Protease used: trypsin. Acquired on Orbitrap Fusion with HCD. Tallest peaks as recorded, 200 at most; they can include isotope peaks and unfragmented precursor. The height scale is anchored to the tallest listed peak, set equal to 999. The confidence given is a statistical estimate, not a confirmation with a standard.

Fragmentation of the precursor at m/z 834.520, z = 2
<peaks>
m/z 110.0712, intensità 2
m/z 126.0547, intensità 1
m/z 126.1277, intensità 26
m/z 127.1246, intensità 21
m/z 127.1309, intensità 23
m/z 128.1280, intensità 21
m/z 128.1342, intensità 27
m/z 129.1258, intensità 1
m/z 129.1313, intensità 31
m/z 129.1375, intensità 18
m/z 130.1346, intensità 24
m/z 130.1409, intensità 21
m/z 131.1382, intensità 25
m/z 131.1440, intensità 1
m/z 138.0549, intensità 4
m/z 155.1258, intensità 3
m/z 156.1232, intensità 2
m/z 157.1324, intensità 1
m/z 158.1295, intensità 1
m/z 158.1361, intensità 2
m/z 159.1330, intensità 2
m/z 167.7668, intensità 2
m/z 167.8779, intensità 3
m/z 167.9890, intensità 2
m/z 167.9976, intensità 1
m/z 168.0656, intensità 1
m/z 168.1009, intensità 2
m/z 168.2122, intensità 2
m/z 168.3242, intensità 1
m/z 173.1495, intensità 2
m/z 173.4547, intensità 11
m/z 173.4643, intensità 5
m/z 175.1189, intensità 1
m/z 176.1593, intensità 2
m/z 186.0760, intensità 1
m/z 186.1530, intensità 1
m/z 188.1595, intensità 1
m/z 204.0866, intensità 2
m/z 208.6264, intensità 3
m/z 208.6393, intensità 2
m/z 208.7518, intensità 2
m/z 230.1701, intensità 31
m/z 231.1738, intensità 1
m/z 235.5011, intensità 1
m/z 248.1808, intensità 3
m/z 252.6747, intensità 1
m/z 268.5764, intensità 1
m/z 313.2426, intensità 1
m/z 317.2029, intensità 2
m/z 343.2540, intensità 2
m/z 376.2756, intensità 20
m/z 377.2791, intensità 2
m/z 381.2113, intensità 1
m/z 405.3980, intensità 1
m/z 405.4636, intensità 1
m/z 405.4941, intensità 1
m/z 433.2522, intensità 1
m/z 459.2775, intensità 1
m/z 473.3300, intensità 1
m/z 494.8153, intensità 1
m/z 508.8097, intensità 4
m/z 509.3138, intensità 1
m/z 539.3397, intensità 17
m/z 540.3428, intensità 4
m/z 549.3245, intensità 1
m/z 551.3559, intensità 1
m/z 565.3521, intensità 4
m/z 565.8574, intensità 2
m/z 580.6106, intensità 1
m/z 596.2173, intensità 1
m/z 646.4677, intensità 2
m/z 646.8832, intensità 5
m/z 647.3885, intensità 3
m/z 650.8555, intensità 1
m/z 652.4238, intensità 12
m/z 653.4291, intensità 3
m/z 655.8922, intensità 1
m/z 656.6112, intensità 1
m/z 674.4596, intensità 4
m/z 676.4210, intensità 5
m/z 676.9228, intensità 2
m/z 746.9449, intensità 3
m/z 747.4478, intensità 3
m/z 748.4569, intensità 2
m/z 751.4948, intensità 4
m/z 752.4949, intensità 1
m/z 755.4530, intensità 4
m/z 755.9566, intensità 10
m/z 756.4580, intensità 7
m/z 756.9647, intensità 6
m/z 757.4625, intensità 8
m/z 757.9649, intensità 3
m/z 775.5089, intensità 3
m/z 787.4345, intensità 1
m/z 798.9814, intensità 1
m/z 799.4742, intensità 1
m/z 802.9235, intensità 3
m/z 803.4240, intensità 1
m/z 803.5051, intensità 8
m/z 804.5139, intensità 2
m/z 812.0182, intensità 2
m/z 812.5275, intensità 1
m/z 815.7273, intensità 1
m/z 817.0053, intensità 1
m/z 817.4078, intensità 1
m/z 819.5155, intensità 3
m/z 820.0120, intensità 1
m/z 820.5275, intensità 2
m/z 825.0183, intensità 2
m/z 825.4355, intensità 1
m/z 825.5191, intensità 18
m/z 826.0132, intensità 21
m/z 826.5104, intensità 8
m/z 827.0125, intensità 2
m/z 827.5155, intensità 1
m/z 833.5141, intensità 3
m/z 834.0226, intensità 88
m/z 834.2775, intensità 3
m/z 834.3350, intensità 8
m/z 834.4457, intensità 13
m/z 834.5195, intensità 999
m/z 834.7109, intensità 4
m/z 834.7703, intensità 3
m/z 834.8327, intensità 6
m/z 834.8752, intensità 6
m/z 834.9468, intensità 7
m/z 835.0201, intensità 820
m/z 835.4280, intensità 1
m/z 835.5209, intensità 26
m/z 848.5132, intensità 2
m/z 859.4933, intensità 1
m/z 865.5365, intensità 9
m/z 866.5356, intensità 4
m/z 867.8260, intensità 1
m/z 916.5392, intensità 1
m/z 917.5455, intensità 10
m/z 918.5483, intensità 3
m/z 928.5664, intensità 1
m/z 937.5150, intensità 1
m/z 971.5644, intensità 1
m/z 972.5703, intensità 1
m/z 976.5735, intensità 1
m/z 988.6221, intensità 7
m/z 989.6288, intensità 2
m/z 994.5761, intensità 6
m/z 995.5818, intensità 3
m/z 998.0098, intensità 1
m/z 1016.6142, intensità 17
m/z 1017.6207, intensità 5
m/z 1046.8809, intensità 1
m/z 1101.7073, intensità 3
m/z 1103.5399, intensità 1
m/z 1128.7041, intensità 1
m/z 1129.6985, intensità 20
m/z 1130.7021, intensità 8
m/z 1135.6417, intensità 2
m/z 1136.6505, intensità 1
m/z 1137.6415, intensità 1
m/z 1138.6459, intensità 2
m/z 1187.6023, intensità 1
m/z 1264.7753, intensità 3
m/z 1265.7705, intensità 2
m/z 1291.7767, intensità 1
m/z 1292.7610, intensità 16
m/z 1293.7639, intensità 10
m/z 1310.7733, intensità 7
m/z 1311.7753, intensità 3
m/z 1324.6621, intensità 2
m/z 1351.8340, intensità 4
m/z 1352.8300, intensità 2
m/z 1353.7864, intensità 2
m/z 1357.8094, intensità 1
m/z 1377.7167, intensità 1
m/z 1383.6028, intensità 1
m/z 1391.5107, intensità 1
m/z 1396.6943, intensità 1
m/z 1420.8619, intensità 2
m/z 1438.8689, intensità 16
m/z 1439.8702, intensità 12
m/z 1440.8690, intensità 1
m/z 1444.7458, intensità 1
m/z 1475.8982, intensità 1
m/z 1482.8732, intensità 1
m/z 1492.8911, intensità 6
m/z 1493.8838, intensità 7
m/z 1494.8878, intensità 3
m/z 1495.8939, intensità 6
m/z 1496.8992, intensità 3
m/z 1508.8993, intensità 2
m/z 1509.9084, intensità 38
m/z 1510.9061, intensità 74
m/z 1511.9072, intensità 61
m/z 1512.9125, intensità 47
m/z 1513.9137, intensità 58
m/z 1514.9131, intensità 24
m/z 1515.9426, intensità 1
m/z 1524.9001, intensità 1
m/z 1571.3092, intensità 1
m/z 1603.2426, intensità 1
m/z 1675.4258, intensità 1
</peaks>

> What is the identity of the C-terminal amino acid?
Lysine, i.e. K.

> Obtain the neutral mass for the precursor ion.
1667.025 Da, the result of (m/z minus 1.00728) times 2.

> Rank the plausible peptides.
(+229.16)-SK(+229.16)ENVLYK(+229.16)
Posterior probability: 0.99

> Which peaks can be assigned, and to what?
* 126.1277 = reporter ion
* 127.1246 = reporter ion
* 127.1309 = reporter ion
* 128.1280 = reporter ion
* 128.1342 = reporter ion
* 129.1258 = reporter ion
* 129.1313 = reporter ion
* 129.1375 = reporter ion
* 130.1346 = reporter ion
* 130.1409 = reporter ion
* 131.1382 = reporter ion
* 131.1440 = reporter ion
* 230.1701 = intact tag
* 231.1738 = intact tag isotope
* 317.2029 = b1
* 376.2756 = y1
* 377.2791 = y1 isotope
* 459.2775 = b4^2
* 508.8097 = b5^2
* 509.3138 = b5^2 isotope
* 539.3397 = y2
* 540.3428 = y2 isotope
* 565.3521 = b6^2
* 565.8574 = b6^2 isotope
* 646.4677 = a2
* 646.8832 = b7^2
* 647.3885 = b7^2 isotope
* 652.4238 = y3
* 653.4291 = y3 isotope
* 674.4596 = b2
* 676.4210 = y7^2
* 676.9228 = y7^2 isotope
* 751.4948 = y4
* 752.4949 = y4 isotope
* 775.5089 = a3
* 803.5051 = b3
* 804.5139 = b3 isotope
* 825.5191 = prec-18^2
* 826.0132 = prec-17^2
* 826.5104 = prec-17^2 isotope
* 827.0125 = prec-17^2 2nd isotope
* 827.5155 = prec-17^2 3rd isotope
* 834.5195 = prec^2
* 848.5132 = y5-17
* 865.5365 = y5
* 866.5356 = y5 isotope
* 917.5455 = b4
* 918.5483 = b4 isotope
* 976.5735 = y6-18
* 988.6221 = a5
* 989.6288 = a5 isotope
* 994.5761 = y6
* 995.5818 = y6 isotope
* 1016.6142 = b5
* 1017.6207 = b5 isotope
* 1101.7073 = a6
* 1129.6985 = b6
* 1130.7021 = b6 isotope
* 1292.7610 = b7
* 1293.7639 = b7 isotope
* 1351.8340 = y7
* 1352.8300 = y7 isotope

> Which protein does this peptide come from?
26S proteasome regulatory subunit 4 (PSMC1, P62191), residues 422 to 429.

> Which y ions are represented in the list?
y1, y2, y3, y4, y5, y6 and y7.

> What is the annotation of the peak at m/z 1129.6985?
For m/z 1129.6985, the assignment is b6: the first 6 residues (SKENVL), charge 1+.

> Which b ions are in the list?
b1, b2, b3, b4, b5, b6 and b7.